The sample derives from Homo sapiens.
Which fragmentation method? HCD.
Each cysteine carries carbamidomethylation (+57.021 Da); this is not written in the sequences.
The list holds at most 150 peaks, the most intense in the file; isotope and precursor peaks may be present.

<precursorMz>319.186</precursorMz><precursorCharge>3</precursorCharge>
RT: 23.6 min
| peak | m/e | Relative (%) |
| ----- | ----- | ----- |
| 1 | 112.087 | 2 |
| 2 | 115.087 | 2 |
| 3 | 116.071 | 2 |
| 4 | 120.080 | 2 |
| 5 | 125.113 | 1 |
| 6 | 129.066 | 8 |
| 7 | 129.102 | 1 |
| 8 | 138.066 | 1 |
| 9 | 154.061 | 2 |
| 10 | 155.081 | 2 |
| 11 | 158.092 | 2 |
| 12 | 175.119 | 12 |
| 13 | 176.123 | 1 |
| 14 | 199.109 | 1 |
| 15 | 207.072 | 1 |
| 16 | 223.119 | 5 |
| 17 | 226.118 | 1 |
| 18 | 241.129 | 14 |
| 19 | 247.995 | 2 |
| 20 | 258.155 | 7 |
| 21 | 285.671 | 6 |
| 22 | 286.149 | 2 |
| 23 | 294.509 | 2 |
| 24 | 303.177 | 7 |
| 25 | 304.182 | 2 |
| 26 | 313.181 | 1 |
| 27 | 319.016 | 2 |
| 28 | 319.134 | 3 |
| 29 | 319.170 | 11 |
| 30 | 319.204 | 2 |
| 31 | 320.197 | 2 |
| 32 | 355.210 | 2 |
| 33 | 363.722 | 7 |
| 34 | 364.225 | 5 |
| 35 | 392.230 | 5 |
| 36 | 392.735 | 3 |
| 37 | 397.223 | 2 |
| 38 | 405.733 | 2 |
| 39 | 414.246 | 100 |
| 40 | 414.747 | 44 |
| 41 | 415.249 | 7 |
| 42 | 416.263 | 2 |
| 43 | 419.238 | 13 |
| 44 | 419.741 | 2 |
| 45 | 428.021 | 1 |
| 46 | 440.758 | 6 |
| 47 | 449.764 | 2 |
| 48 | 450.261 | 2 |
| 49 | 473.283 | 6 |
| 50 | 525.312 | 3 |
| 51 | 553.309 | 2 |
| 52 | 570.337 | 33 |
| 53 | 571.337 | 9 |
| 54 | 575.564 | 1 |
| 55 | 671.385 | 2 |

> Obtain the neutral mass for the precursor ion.
In daltons, 954.536, from (m/z − 1.00728) × 3.

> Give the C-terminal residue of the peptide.
That is arginine (R).

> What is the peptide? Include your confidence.
GATRPGLQR
Probability correct: 0.99

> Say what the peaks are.
175.12 (y1), 303.18 (y2), 416.26 (y3), 473.28 (y4), 570.34 (y5), 285.67 (y5^2), 363.72 (y6^2), 414.25 (y7^2), 449.76 (y8^2), 129.07 (b2), 158.09 (y1-NH3), 286.15 (y2-NH3), 553.31 (y5-NH3), 355.21 (y6-NH3^2), 405.73 (y7-NH3^2), 440.76 (y8-H2O^2), 313.18 (p-H2O^3), 155.08 (internal PG), 258.16 (internal TR), 112.09 (imm R-NH3), 176.12 (y1+i), 304.18 (y2+i), 364.23 (y6^2+i), 414.75 (y7^2+i), 415.25 (y7^2+2i), 450.26 (y8^2+i), 571.34 (y5+i)

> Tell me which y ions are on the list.
y1, y2, y3, y4, y5, y6, y7 and y8.

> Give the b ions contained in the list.
b2.